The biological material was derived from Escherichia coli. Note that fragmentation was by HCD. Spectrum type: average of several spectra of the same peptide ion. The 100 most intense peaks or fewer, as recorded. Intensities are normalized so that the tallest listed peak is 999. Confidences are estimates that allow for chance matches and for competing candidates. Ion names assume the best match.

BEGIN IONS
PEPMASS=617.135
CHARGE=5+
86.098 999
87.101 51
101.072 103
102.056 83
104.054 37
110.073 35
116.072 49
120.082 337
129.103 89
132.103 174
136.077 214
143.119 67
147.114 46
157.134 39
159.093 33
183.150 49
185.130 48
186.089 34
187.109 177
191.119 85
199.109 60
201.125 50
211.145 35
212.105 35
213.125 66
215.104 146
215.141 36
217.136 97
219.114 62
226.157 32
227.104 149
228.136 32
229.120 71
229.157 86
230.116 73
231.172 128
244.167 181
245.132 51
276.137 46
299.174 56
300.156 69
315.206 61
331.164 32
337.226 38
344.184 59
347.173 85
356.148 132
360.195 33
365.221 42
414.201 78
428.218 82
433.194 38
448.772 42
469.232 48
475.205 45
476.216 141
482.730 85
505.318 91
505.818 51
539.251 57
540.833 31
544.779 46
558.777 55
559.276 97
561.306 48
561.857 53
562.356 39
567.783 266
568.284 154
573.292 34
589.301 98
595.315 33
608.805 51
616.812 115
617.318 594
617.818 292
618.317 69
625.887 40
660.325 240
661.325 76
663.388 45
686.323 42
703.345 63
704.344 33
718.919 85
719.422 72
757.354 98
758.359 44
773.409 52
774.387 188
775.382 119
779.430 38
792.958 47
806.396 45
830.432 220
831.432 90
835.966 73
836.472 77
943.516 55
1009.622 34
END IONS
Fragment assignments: 86.098 [L/I immonium]; 120.082 [F immonium]; 660.325 [y6]; 830.432 [y8]; 244.167 [y2]; 356.148 [int. PEE]; 101.072 [Q immonium]; 559.276 [y5]; 505.318 [b8^2]; 831.432 [y8 iso1]; 129.103 [y1-18]; 718.919 [b13^2]; 102.056 [E immonium]; 836.472 [b15^2 iso1]; 661.325 [y6 iso1]; 835.966 [b15^2]; 719.422 [b13^2 iso1]; 315.206 [y3]; 344.184 [int. ITE]; 943.516 [y9]; 561.857 [b9^2]; 773.409 [y7]; 505.818 [b8^2 iso1]; 87.101 [L/I immonium iso1]; 469.232 [int. PEEL]; 147.114 [y1]; 448.772 [b7^2]; 625.887 [b11^2]; 562.356 [b9^2 iso1]; 1009.622 [b8]; 226.157 [y2-18]
Top hit: KRQELLQLIAGEGFSPEELLGITEDAPK
Posterior probability: 99%
Close rivals: n/a
Monoisotopic mass: 3080.6394 Da
Matched intensity: 39%
Bonds covered: 14 of 27
Order not shown by the fragments: K1-Q7, A10-G11, E12-G13, F14-S15, P16-L19, E24-D25